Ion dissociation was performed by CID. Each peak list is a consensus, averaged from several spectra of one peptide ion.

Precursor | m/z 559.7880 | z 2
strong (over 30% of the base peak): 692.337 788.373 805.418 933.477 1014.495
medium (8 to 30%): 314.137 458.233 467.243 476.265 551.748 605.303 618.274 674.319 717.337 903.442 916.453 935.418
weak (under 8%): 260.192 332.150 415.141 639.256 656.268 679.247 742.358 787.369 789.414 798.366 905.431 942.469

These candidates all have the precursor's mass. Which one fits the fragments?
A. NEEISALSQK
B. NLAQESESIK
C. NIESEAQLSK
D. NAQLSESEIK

D fits best.

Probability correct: 99%
Peaks accounted for:
260.192  y2+
476.265  y4+
605.303  y5+
692.337  y6+
805.418  y7+
933.477  y8+
467.243  y8++
314.137  b3+
674.319  y6-H2O+
916.453  y8-NH3+
458.233  y8-H2O++